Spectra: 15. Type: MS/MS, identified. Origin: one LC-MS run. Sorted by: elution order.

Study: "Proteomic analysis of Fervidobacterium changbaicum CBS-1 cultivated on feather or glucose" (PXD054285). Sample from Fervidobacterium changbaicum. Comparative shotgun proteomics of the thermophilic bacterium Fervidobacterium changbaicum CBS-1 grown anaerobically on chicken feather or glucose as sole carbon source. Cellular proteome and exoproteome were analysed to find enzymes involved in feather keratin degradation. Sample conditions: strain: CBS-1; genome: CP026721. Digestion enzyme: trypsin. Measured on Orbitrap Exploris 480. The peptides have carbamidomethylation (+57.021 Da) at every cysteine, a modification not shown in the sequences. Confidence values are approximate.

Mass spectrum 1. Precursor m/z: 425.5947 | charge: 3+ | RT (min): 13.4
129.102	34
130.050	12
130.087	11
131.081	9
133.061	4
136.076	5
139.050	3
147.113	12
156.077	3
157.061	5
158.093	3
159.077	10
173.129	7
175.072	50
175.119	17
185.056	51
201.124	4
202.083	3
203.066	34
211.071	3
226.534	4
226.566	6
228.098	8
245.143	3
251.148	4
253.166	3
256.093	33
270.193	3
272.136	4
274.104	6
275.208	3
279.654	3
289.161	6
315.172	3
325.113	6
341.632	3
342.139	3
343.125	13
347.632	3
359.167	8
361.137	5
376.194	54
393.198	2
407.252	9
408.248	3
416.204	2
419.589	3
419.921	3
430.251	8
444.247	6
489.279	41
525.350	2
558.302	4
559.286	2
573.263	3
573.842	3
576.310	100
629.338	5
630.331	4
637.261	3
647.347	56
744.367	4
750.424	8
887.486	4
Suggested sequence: IRHLTEHLKK
Match probability: 0.90
Identified fragments: 129.102 is y1-18; 130.087 is y1-17; 147.113 is y1; 253.166 is b2-17; 270.193 is b2; 275.208 is y2; 407.252 is b3; 419.589 is precursor-18(3+); 419.921 is precursor-17(3+); 444.247 is b7(2+); 525.350 is y4; 750.424 is b6; 887.486 is b7
Probable co-eluting peptide: DSASISNR [z=2] - 175.119 is y1; 203.066 is b2; 274.104 is b3; 289.161 is y2; 361.137 is b4; 376.194 is y3; 489.279 is y4; 576.310 is y5; 647.347 is y6

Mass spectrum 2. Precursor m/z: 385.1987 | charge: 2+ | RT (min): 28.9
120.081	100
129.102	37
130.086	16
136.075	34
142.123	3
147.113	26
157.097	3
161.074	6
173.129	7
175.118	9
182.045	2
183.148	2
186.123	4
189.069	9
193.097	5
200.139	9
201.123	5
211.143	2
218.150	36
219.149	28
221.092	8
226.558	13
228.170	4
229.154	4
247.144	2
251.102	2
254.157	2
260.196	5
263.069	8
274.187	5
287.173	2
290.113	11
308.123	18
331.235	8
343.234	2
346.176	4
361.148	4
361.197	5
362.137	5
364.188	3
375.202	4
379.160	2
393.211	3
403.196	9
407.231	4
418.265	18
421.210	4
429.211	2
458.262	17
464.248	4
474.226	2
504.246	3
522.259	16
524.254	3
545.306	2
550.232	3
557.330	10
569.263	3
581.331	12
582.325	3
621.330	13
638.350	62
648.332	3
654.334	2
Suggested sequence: MGYSIAK
Match probability: 0.99
Identified fragments: 129.102 is y1-18; 130.086 is y1-17; 136.075 is imm. Y; 147.113 is y1; 161.074 is a2; 189.069 is b2; 200.139 is y2-18; 201.123 is y2-17; 218.150 is y2; 290.113 is internal GYS-18; 308.123 is internal GYS; 331.235 is y3; 346.176 is internal YSI-18; 364.188 is internal YSI; 418.265 is y4; 421.210 is internal GYSI; 581.331 is y5; 621.330 is y6-17; 638.350 is y6

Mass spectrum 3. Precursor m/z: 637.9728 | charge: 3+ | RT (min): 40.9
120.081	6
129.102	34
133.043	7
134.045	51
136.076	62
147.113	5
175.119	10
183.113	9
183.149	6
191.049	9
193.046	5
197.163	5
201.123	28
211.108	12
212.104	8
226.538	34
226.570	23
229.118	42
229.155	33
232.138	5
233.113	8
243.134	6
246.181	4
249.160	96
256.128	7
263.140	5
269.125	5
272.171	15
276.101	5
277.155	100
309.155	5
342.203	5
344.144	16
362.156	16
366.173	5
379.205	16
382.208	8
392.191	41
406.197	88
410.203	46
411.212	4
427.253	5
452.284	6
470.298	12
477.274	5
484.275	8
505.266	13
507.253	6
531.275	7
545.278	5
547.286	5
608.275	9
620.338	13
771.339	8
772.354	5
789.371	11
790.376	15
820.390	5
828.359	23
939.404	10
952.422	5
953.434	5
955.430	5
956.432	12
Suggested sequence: VEKLPNGAM(ox)QGYNDFGR
Match probability: 0.99
Identified fragments: 120.081 is imm. F; 136.076 is imm. Y; 175.119 is y1; 201.123 is a2; 211.108 is b2-18; 229.118 is b2; 232.138 is y2; 269.125 is internal PNG; 276.101 is internal GAM(ox); 379.205 is y3; 382.208 is internal LPNG; 452.284 is b4-18; 470.298 is b4; 608.275 is y5; 771.339 is y6; 828.359 is y7; 939.404 is y8-17; 956.432 is y8

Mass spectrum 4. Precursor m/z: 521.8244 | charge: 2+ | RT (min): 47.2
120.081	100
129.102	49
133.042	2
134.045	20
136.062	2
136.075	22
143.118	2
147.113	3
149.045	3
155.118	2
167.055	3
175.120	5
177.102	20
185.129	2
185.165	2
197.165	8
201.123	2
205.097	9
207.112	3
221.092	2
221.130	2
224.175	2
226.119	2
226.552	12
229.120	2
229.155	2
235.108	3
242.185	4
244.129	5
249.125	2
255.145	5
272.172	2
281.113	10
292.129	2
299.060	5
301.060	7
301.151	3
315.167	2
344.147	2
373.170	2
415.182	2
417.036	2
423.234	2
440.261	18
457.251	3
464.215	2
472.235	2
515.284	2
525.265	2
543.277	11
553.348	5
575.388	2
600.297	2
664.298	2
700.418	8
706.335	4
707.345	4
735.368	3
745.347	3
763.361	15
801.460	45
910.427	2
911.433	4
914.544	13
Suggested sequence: KITFLPAPR
Match probability: 0.99
Identified fragments: 120.081 is imm. F; 175.120 is y1; 221.130 is internal TF-28; 224.175 is b2-18; 242.185 is b2; 249.125 is internal TF; 255.145 is y2-17; 272.172 is y2; 423.234 is y4-17; 440.261 is y4; 553.348 is y5; 700.418 is y6; 801.460 is y7; 914.544 is y8

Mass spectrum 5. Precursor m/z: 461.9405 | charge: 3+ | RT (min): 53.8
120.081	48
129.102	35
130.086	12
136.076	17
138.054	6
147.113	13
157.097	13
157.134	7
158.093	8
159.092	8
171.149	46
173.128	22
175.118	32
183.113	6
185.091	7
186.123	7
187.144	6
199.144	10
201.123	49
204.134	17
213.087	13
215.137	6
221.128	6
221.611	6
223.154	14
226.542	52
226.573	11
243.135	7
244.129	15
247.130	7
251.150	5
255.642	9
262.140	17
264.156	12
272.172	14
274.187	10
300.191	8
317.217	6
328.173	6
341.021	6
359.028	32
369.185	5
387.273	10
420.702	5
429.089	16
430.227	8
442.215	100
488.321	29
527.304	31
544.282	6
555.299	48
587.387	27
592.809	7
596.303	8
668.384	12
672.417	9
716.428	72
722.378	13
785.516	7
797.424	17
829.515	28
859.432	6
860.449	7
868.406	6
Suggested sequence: RGNNIIEVTIVR
Match probability: 0.99
Identified fragments: 158.093 is y1-17; 175.118 is y1; 221.611 is b4(2+); 274.187 is y2; 328.173 is b3; 387.273 is y3; 442.215 is b4; 488.321 is y4; 527.304 is a5; 555.299 is b5; 587.387 is y5; 668.384 is b6; 716.428 is y6; 797.424 is b7; 829.515 is y7

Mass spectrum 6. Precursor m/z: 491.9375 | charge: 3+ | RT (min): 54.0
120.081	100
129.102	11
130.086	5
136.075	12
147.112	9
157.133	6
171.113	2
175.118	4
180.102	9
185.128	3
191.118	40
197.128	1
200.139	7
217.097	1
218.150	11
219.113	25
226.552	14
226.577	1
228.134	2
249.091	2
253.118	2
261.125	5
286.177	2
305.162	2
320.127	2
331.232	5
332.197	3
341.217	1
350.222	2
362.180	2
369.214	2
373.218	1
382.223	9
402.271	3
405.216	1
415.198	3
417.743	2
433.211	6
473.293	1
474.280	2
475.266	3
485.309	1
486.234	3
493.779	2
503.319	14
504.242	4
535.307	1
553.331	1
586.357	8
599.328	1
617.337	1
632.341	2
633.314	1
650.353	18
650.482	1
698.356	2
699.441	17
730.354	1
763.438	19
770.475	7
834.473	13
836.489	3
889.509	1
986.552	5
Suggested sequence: NLLM(ox)PTDELKGVK
Match probability: 0.90
Identified fragments: 129.102 is y1-18; 130.086 is y1-17; 147.112 is y1; 200.139 is a2; 228.134 is b2; 286.177 is y3-17; 341.217 is b3; 493.779 is y9(2+); 986.552 is y9
Probable co-eluting peptide: FALM(ox)TAIAK [z=2] - 218.150 is y2; 219.113 is b2; 331.232 is y3; 332.197 is b3; 402.271 is y4; 503.319 is y5; 650.353 is y6; 763.438 is y7; 834.473 is y8

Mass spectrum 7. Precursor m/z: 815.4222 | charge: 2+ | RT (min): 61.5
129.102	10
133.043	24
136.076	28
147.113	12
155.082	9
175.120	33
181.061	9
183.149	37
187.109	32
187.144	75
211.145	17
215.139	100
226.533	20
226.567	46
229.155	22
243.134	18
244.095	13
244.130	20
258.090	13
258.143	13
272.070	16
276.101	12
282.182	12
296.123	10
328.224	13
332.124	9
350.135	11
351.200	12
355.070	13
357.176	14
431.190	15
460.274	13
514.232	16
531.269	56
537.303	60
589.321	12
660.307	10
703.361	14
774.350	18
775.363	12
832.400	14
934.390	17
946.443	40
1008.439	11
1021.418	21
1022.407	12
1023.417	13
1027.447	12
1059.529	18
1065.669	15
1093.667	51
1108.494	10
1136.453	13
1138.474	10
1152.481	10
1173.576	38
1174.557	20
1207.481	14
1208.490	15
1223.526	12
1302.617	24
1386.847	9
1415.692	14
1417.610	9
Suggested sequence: TLIENLNENEALEK
Match probability: 0.99
Identified fragments: 129.102 is y1-18; 147.113 is y1; 187.144 is a2; 215.139 is b2; 258.143 is y2-18; 328.224 is b3; 357.176 is internal IEN; 460.274 is y4; 589.321 is y5; 703.361 is y6; 832.400 is y7; 946.443 is y8; 1059.529 is y9; 1173.576 is y10; 1302.617 is y11; 1415.692 is y12

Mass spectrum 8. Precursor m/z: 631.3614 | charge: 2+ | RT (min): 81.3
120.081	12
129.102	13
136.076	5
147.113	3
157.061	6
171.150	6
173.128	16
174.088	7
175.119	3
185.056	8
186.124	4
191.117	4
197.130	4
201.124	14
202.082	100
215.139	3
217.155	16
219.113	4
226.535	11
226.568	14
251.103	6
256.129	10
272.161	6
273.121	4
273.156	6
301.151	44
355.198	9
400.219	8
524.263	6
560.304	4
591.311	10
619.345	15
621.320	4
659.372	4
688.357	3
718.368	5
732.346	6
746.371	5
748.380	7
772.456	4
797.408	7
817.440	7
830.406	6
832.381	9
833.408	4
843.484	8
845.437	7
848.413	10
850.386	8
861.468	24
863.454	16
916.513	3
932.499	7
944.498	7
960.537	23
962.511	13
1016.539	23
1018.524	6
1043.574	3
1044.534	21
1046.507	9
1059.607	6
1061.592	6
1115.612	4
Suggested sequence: SIAFALVDANIK
Match probability: 0.90
Identified fragments: 120.081 is imm. F; 129.102 is y1-18; 147.113 is y1; 173.128 is a2; 201.124 is b2; 272.161 is b3; 560.304 is y5; 659.372 is y6; 772.456 is y7; 817.440 is b8; 843.484 is y8; 1043.574 is y10-18; 1061.592 is y10; 1115.612 is b11

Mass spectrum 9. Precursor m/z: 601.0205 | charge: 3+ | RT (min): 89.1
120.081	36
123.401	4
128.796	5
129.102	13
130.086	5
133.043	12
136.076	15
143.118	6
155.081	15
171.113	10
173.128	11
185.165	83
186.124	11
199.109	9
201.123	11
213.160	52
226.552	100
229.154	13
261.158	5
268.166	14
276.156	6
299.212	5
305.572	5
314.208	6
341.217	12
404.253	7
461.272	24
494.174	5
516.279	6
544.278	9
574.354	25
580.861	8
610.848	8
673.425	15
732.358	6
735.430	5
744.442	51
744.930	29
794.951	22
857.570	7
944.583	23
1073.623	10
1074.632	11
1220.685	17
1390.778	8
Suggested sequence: LVTPGLFESIAVLGKEK
Match probability: 0.99
Identified fragments: 120.081 is imm. F; 129.102 is y1-18; 130.086 is y1-17; 143.118 is internal GL-28; 155.081 is internal PG; 171.113 is internal GL; 173.128 is internal VT-28; 185.165 is a2; 186.124 is internal GK; 199.109 is internal TP; 201.123 is internal VT; 213.160 is b2; 261.158 is internal LF; 268.166 is internal PGL; 276.156 is y2; 314.208 is b3; 341.217 is internal AVLG; 404.253 is y3; 461.272 is y4; 544.278 is internal PGLFE; 574.354 is y5; 610.848 is y11(2+); 673.425 is y6; 735.430 is y14-18(2+); 794.951 is y15(2+); 944.583 is y9; 1073.623 is y10; 1074.632 is y10+i; 1220.685 is y11; 1390.778 is y13

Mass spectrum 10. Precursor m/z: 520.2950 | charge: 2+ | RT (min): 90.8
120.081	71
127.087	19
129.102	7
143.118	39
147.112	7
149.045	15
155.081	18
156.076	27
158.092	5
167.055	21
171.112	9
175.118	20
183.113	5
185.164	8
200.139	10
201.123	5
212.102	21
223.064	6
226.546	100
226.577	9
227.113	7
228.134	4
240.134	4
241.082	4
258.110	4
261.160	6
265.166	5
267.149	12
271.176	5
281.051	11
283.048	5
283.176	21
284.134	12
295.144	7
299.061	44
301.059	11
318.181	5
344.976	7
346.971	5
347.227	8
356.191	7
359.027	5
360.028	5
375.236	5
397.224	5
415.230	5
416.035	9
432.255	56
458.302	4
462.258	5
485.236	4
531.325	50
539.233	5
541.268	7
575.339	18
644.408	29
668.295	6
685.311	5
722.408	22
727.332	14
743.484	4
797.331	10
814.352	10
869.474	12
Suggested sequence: GLFFIDSIK
Match probability: 0.99
Identified fragments: 120.081 is imm. F; 129.102 is y1-18; 143.118 is a2; 147.112 is y1; 171.112 is b2; 318.181 is b3; 347.227 is y3; 462.258 is y4; 575.339 is y5; 722.408 is y6; 869.474 is y7

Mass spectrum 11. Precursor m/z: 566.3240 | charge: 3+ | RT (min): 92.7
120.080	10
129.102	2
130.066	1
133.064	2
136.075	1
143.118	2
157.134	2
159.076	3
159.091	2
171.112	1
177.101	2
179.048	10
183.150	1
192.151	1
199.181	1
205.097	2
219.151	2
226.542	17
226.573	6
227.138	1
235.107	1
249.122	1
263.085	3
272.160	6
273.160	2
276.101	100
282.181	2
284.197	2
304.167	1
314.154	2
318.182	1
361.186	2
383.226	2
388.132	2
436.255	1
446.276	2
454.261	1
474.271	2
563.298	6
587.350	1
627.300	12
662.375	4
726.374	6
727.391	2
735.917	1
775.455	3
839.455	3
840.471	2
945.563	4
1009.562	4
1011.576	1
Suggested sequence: TGIIGFVGLIVPHM(ox)AR
Match probability: 0.90
Identified fragments: 120.080 is imm. F; 159.076 is b2; 272.160 is b3; 314.154 is y5(2+); 627.300 is y5; 662.375 is y6-64; 726.374 is y6; 775.455 is y7-64; 839.455 is y7; 945.563 is y9-64; 1009.562 is y9

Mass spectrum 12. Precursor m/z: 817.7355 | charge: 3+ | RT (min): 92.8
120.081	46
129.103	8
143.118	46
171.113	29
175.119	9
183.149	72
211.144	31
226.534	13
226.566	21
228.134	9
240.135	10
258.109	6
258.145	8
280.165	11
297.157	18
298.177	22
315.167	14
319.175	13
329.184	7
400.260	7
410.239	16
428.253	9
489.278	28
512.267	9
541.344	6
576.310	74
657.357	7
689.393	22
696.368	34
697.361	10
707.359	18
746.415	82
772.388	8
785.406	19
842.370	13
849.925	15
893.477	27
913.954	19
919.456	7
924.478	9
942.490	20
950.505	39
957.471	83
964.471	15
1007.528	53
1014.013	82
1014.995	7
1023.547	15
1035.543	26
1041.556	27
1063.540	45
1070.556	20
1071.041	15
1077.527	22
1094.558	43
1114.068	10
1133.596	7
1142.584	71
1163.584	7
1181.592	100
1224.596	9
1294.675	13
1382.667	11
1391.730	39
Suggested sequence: QEAEKLCPIGTFGTFDSYFIK
Match probability: 0.90
Identified fragments: 120.081 is imm. F; 129.103 is y1-18; 258.109 is b2; 329.184 is y5(2+); 657.357 is y5; 772.388 is y6; 842.370 is b7-17; 919.456 is y7; 1077.527 is y9; 1224.596 is y10; 1382.667 is y12

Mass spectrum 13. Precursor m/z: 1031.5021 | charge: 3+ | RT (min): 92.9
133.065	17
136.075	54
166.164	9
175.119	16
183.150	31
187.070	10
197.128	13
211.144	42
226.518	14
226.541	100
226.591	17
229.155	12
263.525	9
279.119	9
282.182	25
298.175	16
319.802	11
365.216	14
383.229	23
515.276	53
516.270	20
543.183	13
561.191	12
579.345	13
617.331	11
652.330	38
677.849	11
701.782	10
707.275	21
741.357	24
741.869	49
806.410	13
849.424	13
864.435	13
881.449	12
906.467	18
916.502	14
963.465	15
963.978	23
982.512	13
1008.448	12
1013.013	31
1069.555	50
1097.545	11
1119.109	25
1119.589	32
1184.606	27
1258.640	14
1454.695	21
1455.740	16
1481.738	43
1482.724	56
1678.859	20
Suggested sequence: EGYNNFMVIVDLSGVTGAQDTTKHPWGR
Match probability: 0.90
Identified fragments: 136.075 is imm. Y; 175.119 is y1; 187.070 is b2; 515.276 is y4; 561.191 is b5-17; 652.330 is y5; 707.275 is b6-18; 849.424 is y16(2+); 864.435 is y7-17; 963.465 is y18(2+); 982.512 is y8; 1013.013 is y19(2+); 1069.555 is y20(2+); 1097.545 is y9; 1119.109 is y21(2+); 1184.606 is y22(2+); 1454.695 is y13

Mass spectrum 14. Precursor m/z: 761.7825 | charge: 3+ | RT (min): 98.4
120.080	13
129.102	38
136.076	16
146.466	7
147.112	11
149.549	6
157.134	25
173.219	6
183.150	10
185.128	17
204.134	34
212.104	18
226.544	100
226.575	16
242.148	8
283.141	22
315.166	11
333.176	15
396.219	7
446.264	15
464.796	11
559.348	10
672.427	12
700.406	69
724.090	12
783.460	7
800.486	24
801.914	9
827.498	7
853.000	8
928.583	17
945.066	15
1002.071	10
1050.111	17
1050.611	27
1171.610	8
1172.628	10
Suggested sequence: LAPNALKELEYLKQLIIEGK
Match probability: 0.99
Identified fragments: 129.102 is y1-18; 136.076 is imm. Y; 147.112 is y1; 157.134 is a2; 185.128 is b2; 204.134 is y2; 283.141 is internal APN; 315.166 is y3-18; 333.176 is y3; 396.219 is b4; 446.264 is y4; 464.796 is y8(2+); 559.348 is y5; 672.427 is y6; 700.406 is y18(3+); 724.090 is y19(3+); 783.460 is y7-17; 800.486 is y7; 928.583 is y8; 1050.111 is y18(2+); 1050.611 is y18(2+)+i

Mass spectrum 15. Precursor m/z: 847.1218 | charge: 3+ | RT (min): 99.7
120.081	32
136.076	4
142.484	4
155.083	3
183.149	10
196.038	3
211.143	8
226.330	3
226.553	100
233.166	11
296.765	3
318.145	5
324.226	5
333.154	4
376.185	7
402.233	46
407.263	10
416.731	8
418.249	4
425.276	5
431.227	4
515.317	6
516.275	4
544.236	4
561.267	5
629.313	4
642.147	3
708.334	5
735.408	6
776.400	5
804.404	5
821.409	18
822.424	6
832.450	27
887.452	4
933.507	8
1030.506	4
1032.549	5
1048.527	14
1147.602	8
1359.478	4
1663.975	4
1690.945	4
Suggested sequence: FLDAFNIPIITFVDTPGYLPGTK
Match probability: 0.90
Identified fragments: 120.081 is imm. F; 136.076 is imm. Y; 155.083 is internal PG; 183.149 is internal IP-28; 211.143 is internal IP; 233.166 is a2; 318.145 is internal PGY; 324.226 is internal IPI; 333.154 is internal AFN; 376.185 is b3; 402.233 is y4; 416.731 is y8(2+); 425.276 is internal PIIT; 431.227 is internal PGYL; 515.317 is y5; 708.334 is b6; 735.408 is y7; 821.409 is b7; 832.450 is y8; 933.507 is y9; 1030.506 is y10-18; 1048.527 is y10; 1147.602 is y11